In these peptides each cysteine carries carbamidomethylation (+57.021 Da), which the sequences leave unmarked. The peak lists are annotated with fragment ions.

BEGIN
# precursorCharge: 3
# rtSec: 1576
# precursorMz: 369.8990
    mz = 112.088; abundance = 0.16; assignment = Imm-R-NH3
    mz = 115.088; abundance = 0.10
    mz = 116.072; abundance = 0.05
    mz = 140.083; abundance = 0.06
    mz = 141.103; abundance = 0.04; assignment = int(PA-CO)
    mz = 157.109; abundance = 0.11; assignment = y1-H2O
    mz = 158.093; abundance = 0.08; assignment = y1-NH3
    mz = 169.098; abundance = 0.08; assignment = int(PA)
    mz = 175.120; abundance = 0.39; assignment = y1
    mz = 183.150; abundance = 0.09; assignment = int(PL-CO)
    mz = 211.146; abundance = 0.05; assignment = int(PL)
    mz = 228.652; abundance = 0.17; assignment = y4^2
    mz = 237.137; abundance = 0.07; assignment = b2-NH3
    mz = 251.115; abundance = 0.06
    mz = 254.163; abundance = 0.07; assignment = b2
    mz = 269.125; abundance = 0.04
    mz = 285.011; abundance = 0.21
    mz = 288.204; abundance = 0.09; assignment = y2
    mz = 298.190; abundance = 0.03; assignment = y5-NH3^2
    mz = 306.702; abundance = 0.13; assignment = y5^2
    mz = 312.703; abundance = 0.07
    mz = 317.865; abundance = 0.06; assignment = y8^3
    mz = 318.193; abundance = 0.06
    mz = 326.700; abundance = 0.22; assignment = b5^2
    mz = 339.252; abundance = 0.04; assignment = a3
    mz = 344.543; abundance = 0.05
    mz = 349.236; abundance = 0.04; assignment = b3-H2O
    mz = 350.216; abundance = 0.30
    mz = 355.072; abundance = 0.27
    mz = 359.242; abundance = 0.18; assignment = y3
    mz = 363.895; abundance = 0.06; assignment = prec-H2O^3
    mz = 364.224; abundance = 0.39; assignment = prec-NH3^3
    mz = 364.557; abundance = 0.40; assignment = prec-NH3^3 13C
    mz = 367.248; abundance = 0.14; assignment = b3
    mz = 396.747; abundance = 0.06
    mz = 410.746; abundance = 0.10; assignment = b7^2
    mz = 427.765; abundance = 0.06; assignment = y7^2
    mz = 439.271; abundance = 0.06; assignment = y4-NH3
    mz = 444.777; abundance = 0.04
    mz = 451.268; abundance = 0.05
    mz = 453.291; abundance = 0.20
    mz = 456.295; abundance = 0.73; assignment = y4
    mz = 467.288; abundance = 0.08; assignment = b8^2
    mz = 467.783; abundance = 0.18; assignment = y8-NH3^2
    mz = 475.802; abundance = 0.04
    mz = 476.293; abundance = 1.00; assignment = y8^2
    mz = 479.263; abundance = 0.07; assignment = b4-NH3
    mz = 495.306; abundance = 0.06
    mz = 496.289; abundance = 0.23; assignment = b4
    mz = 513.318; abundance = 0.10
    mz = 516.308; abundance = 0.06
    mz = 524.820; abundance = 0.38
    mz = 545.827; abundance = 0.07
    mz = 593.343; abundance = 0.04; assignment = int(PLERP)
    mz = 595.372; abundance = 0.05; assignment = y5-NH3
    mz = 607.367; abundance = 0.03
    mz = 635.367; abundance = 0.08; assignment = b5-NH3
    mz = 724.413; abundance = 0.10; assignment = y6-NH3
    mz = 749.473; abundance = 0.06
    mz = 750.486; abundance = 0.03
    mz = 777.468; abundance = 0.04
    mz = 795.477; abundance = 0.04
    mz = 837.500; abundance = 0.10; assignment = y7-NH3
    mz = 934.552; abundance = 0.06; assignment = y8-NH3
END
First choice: RPLERPALR
How sure: 0.99
Theoretical neutral mass: 1106.6673 Da; Precursor mass error: +7.1 ppm; From protein: PHD finger protein 20-like protein 1 (PHF20L1, A8MW92); Location: 66-74; Protein's organism: Homo sapiens; Neutral mass: 1106.675 Da; Residues whose order the peaks leave open: none

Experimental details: Sample source (organism): Homo sapiens. The fragmentation method was HCD.